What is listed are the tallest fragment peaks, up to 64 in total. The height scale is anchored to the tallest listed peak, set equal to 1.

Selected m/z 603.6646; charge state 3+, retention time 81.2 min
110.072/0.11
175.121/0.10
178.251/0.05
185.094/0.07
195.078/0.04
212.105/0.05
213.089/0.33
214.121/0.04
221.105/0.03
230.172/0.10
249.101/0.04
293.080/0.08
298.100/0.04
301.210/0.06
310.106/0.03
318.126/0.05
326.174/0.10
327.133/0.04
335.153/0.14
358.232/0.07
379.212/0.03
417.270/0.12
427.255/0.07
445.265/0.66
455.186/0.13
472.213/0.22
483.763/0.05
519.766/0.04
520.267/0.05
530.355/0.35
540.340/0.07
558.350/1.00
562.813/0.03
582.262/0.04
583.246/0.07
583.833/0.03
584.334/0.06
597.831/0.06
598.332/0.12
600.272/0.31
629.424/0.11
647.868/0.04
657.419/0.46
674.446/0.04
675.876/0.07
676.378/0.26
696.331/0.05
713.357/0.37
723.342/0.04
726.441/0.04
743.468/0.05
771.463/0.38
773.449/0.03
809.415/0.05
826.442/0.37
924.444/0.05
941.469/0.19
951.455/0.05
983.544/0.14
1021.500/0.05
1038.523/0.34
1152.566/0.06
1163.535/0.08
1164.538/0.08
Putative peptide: (tmt)-AGSLVNPDILQHC(cam)R
Confidence: secure, 99%
Could also be: none
Modifications: a TMT 6/10/11-plex tag on the N-terminus and carbamidomethylation on C13; Formula: C74[13C]4H130N23[15N]O23S; Error: +8.5 ppm; Intensity explained: 84%; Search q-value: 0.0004; Source protein: Precorrin-4 C11-methyltransferase (Dhaf_1298, B8G236); Neutral mass: 1807.972 Da; Cleavage: one end was not made by the enzyme
Assigned peaks:
y1: 175.121
y2: 335.153
y3: 472.213
y4: 600.272
y5: 713.357
y6: 826.442
y7: 941.469
y8: 1038.523
y8^2+: 519.766
y9: 1152.566
b1: 301.210
b2: 358.232
b3: 445.265
b4: 558.350
b5: 657.419
b6: 771.463
b8: 983.544
y2-NH3: 318.126
y3-NH3: 455.186
y4-H2O: 582.262
y4-NH3: 583.246
y5-NH3: 696.331
y6-NH3: 809.415
y7-NH3: 924.444
y8-NH3: 1021.500
b3-H2O: 427.255
b4-H2O: 540.340
a3: 417.270
a4: 530.355
a5: 629.424
a6: 743.468
int. PD-CO: 185.094
int. NP: 212.105
int. PD: 213.089
int. VN: 214.121
int. HC(cam): 298.100
int. PDI: 326.174
int. NPD: 327.133
int. LQH: 379.212
immonium H: 110.072
whole tag: 230.172
y8^2+ M+1: 520.267

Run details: Sample origin: Desulfitobacterium hafniense DCB-2. Sample details: strain: DCB-2; material: cells; extract: OFF-Gel peptide fraction; fraction: 09. The digest was prepared with trypsin. Run on Orbitrap Fusion Lumos, fragmented with HCD.